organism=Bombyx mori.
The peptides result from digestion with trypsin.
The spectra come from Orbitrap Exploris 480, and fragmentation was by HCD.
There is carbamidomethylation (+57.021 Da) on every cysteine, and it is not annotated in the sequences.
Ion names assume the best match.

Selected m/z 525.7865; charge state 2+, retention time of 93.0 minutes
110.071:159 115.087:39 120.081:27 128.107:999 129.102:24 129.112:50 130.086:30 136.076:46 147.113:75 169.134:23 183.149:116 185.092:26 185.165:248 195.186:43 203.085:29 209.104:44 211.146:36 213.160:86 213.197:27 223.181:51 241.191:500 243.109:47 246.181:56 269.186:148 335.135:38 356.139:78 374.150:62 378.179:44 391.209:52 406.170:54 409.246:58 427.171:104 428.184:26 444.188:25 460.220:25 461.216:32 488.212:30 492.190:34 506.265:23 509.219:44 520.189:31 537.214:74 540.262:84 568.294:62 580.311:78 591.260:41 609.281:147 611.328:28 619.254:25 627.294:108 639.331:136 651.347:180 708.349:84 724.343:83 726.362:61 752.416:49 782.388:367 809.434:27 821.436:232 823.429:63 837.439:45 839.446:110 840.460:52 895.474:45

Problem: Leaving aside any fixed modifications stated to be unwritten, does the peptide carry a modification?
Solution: Yes, modified as follows: acetylation on the N-terminus.

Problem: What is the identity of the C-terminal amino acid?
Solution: K (lysine).

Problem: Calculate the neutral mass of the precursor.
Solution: Neutral mass = 2 × (m/z − 1.00728) = 1049.558 Da.

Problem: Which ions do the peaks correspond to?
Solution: 147.11 = y1+ +K; 246.18 = y2+ +V; 409.25 = y3+ +Y; 580.31 = y5+ +GN; 651.35 = y6+ +A; 782.39 = y7+ +M; 895.47 = y8+ +I; 269.19 = b2+ +[Acetyl]-LI; 129.10 = y1-H2O+; 130.09 = y1-NH3+; 506.27 = y4-NH3+; 128.11 = a1+; 241.19 = a2+; 203.09 = internal MA; 243.11 = internal AGN; 335.14 = internal GNY; 374.15 = internal MAGN; 406.17 = internal AGNY; 136.08 = immonium Y; 129.11 = a1+ iso1

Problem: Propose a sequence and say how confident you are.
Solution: [Acetyl]-LIMAGNYVK (85%)